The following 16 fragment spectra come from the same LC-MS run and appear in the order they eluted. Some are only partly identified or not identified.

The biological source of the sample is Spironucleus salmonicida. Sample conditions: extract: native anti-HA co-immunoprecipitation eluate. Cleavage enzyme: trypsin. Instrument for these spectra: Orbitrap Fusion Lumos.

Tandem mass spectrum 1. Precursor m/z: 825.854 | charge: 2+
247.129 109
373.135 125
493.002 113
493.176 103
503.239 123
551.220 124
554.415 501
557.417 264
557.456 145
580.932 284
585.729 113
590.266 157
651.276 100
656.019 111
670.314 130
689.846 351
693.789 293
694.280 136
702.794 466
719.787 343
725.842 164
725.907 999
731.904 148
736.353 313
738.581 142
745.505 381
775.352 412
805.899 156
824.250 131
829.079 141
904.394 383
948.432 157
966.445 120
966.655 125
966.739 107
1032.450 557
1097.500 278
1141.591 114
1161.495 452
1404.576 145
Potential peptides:
1) AGRAM[Oxidation]SGGAEQEQDVE, 90%
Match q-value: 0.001
Taxon: Spironucleus salmonicida
Interpreted peaks:
ion	m/z
y2	247.129
int. EQD	373.135
b5	503.239
b6	590.266
b14-H2O++	693.789
b14-NH3++	694.280
b14++	702.794
b9	775.352
b10	904.394
b11	1032.450
b12-CH4SO	1097.500
b12	1161.495
b14	1404.576

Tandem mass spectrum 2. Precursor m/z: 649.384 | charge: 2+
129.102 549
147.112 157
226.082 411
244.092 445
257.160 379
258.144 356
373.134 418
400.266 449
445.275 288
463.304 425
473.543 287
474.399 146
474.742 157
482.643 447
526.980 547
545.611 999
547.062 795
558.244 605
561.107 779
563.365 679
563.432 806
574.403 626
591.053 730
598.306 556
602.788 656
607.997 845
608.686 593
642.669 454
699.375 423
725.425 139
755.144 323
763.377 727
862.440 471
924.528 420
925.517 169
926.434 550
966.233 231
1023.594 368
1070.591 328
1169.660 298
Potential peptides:
1) KVQQQIQAVQK, 90%
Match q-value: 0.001
Taxon: Spironucleus salmonicida
Interpreted peaks:
ion	m/z
y1-H2O	129.102
y1	147.112
y2-H2O	257.160
y2-NH3	258.144
y4	445.275
b6	725.425
b8	924.528
b9	1023.594
y9	1070.591
y10	1169.660

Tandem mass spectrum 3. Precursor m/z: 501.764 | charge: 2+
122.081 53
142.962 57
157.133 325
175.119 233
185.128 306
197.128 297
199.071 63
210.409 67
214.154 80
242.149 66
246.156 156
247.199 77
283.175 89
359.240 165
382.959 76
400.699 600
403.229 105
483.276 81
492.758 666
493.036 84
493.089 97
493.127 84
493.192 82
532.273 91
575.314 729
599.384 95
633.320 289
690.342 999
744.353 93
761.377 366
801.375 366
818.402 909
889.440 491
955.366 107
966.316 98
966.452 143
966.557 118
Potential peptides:
1) LAQDSEIAR, 99%
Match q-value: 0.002
Taxon: Spironucleus salmonicida
Interpreted peaks:
ion	m/z
a2	157.133
y1	175.119
b2	185.128
y2	246.156
y3	359.240
y7-H2O++	400.699
parent-H2O++	492.758
y5	575.314
y6	690.342
y7-NH3	801.375
y7	818.402
y8	889.440

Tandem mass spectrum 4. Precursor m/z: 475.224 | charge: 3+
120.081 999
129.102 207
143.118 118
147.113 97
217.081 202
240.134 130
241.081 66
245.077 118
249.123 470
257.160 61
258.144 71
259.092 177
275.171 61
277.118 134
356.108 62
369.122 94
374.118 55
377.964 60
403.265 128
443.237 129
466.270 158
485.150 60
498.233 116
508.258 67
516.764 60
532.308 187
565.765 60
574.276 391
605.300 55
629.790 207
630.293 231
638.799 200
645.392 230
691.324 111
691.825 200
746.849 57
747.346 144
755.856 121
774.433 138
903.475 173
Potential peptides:
1) FEDEEELEKQK, 99%
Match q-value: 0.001
Taxon: Spironucleus salmonicida
Interpreted peaks:
ion	m/z
imm. F	120.081
y1-H2O	129.102
y1	147.113
int. ED-CO	217.081
int. EE-H2O	241.081
int. ED	245.077
a2	249.123
y2-H2O	257.160
y2-NH3	258.144
int. EE	259.092
y2	275.171
b2	277.118
int. EDE-H2O	356.108
int. EDE	374.118
y3	403.265
y7-H2O++	443.237
y8++	516.764
y4	532.308
y9-NH3++	565.765
y9++	574.276
y10-H2O++	629.790
y10-H2O++ isotope	630.293
y10++	638.799
y5	645.392
y6	774.433
y7	903.475

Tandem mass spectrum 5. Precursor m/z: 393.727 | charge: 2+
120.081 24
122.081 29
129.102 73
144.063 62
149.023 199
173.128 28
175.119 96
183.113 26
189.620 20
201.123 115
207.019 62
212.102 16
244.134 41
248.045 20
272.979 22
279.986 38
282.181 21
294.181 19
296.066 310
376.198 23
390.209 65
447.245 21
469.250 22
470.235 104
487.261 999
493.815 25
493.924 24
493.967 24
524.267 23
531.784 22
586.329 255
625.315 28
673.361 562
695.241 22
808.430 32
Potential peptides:
1) ISVPNTR, 99%
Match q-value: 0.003
Taxon: Spironucleus salmonicida
Interpreted peaks:
ion	m/z
a2	173.128
y1	175.119
b2-H2O	183.113
b2	201.123
int. PN	212.102
y4++	244.134
b3-H2O	282.181
y3	390.209
y4-H2O	469.250
y4-NH3	470.235
y4	487.261
y5	586.329
y6	673.361

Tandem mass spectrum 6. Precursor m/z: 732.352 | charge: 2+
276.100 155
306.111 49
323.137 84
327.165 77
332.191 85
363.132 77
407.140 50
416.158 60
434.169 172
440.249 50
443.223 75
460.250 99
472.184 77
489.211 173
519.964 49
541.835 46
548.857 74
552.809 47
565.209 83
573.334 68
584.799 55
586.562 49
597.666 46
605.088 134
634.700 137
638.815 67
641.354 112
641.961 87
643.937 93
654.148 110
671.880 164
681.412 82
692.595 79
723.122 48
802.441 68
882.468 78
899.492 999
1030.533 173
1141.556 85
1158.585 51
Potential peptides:
1) ASM[Oxidation]QMPTQIQNAK, 99%
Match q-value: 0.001
Taxon: Spironucleus salmonicida
Interpreted peaks:
ion	m/z
int. M[Oxidation]Q	276.100
b3	306.111
int. PTQ	327.165
y3	332.191
int. SM[Oxidation]Q	363.132
int. M[Oxidation]QM	407.140
b4-H2O	416.158
b4	434.169
int. PTQI	440.249
y4-NH3	443.223
y4	460.250
b5	565.209
y5	573.334
y7	802.441
y8-NH3	882.468
y8	899.492
y9	1030.533
y10-NH3	1141.556
y10	1158.585

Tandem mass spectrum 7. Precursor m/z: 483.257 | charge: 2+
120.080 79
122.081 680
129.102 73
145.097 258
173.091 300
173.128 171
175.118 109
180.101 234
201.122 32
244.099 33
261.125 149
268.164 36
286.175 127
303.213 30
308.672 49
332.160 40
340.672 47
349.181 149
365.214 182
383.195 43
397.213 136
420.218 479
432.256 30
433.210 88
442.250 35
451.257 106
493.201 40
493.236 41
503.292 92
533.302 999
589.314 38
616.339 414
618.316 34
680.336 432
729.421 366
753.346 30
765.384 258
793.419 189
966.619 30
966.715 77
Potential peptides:
1) TALM[Oxidation]LASSR, 99%
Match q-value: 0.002
Taxon: Spironucleus salmonicida
Interpreted peaks:
ion	m/z
a2	145.097
b2	173.091
y1	175.118
int. LM[Oxidation]	261.125
b3-H2O	268.164
b3	286.175
y6-CH4SO++	308.672
int. ALM[Oxidation]	332.160
y6++	340.672
y3	349.181
y7-CH4SO++	365.214
y7++	397.213
y4	420.218
b4	433.210
parent-CH4SO++	451.257
y5	533.302
y6-CH4SO	616.339
y6	680.336
y7-CH4SO	729.421
y7	793.419

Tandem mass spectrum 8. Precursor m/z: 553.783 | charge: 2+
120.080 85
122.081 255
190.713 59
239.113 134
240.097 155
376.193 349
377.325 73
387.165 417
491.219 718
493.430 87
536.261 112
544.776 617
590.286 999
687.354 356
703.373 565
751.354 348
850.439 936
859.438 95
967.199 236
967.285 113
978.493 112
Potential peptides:
1) QQFLVDNSR, 99%
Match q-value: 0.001
Taxon: Spironucleus salmonicida
Interpreted peaks:
ion	m/z
imm. F	120.080
b2-H2O	239.113
b2-NH3	240.097
y3	376.193
b3-NH3	387.165
y4	491.219
parent-H2O++	544.776
y5	590.286
y6	703.373
y7	850.439
y8	978.493

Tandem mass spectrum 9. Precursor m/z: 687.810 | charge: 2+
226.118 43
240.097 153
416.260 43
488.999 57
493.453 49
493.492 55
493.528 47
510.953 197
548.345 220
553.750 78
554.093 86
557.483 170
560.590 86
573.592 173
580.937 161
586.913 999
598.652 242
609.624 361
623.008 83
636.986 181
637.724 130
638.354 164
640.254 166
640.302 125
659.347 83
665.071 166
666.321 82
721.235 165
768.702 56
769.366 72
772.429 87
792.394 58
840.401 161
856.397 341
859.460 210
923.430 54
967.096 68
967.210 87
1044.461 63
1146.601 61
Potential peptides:
1) VGSSGMSGFATM[Oxidation]AR, 55%
Interpreted peaks:
ion	m/z
b3-H2O	226.118
y7	769.366
y8-CH4SO	792.394
y8	856.397
y10	1044.461

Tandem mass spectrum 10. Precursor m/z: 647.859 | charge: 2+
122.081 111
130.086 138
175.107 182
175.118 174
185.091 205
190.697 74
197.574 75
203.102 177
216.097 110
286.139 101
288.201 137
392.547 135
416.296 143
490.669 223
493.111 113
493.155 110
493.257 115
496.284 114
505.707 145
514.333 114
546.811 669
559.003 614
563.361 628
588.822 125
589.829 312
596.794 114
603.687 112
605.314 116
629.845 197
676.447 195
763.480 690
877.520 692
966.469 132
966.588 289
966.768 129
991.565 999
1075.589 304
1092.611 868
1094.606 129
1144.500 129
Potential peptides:
1) TTTNNSIFKIR, 99%
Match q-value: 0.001
Taxon: Spironucleus salmonicida
Interpreted peaks:
ion	m/z
a2	175.107
y1	175.118
b2-H2O	185.091
b2	203.102
int. TN	216.097
b3-H2O	286.139
y2	288.201
y3	416.296
y8++	496.284
y9++	546.811
y4	563.361
y10-NH3++	588.822
y5	676.447
y6	763.480
y7	877.520
y8	991.565
y9-NH3	1075.589
y9	1092.611

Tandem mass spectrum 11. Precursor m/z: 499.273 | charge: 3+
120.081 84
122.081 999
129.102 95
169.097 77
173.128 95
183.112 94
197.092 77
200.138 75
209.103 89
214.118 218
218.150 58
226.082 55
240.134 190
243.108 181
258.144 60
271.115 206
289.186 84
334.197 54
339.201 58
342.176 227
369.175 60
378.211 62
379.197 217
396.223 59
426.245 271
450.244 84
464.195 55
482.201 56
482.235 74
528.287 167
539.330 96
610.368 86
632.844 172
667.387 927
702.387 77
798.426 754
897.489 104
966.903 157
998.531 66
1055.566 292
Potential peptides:
1) VNQVGTVMGAIHAAK, 99%
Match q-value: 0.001
Taxon: Spironucleus salmonicida
Interpreted peaks:
ion	m/z
y1-H2O	129.102
b2-NH3	197.092
y2-H2O	200.138
int. HA	209.103
b2	214.118
y2	218.150
int. VGT-H2O	240.134
int. NQ	243.108
int. VGT	258.144
y3	289.186
y7++	334.197
b3	342.176
y4	426.245
y11++	528.287
y5	539.330
y6	610.368
y13-H2O++	632.844
y7	667.387
y8	798.426
y9	897.489
y10	998.531
y11	1055.566

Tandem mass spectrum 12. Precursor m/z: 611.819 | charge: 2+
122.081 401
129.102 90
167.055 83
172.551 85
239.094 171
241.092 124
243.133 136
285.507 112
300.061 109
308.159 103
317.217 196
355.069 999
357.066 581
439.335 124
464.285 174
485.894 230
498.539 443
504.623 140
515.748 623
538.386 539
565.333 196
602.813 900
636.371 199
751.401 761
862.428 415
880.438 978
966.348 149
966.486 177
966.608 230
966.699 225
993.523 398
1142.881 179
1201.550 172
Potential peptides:
1) QTIEDATFGLK, 99%
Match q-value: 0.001
Taxon: Spironucleus salmonicida
Interpreted peaks:
ion	m/z
y1-H2O	129.102
int. IE	243.133
y3	317.217
y4	464.285
y5	565.333
parent-H2O++	602.813
y6	636.371
y7	751.401
y8-H2O	862.428
y8	880.438
y9	993.523

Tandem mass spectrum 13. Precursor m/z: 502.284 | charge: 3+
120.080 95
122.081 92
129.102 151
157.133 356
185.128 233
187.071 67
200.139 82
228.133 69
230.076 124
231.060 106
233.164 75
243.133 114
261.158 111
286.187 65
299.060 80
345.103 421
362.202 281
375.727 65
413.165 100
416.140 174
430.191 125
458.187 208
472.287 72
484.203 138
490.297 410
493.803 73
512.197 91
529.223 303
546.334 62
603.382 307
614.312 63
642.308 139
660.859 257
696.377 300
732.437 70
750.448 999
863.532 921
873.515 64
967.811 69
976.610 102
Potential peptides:
1) LADDNIIFIKNTK, 99%
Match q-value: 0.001
Taxon: Spironucleus salmonicida
Interpreted peaks:
ion	m/z
imm. F	120.080
y1-H2O	129.102
a2	157.133
b2	185.128
int. AD	187.071
int. NI-CO	200.139
int. NI	228.133
int. DN	230.076
int. DD	231.060
int. IF-CO	233.164
int. IF	261.158
int. DDN	345.103
y3	362.202
y6++	375.727
int. ADDN	416.140
int. DDNI	458.187
y4-H2O	472.287
y4	490.297
b5-NH3	512.197
b5	529.223
y5	603.382
a6	614.312
b6	642.308
y11++	660.859
y12++	696.377
y6-H2O	732.437
y6	750.448
y7	863.532
y8	976.610

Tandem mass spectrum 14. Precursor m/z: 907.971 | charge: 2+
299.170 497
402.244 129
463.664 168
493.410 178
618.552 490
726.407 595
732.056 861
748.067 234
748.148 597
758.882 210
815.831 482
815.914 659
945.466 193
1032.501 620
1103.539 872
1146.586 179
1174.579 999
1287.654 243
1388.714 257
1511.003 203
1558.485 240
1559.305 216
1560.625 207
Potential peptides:
1) NALQTLAASDASAAQLNR, 90%
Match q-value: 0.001
Taxon: Spironucleus salmonicida
Interpreted peaks:
ion	m/z
b3	299.170
y3	402.244
y15++	758.882
y9	945.466
y10	1032.501
y11	1103.539
y12	1174.579
y13	1287.654
y14	1388.714

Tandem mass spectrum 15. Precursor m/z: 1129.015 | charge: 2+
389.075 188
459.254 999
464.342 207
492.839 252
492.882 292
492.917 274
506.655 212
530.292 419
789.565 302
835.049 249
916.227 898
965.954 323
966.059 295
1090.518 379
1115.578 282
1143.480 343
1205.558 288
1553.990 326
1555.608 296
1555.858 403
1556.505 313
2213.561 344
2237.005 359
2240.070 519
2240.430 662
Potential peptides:
1) LAGFTTSDMQDPYGGWAPNTK, 60%
Interpreted peaks:
ion	m/z
y4	459.254
y5	530.292
y10	1090.518
y11	1205.558

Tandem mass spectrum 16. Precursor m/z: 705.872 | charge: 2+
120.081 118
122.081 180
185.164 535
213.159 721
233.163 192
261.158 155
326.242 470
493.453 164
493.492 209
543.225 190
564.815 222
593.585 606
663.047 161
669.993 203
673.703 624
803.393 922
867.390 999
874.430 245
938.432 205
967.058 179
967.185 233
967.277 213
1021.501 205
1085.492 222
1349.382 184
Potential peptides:
1) IVLFAPESM[Oxidation]LM[Oxidation]K, 90%
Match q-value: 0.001
Taxon: Spironucleus salmonicida
Interpreted peaks:
ion	m/z
imm. F	120.081
a2	185.164
b2	213.159
b3	326.242
y7-CH4SO	803.393
y7	867.390
y8-CH4SO	874.430
y8	938.432
y9-CH4SO	1021.501
y9	1085.492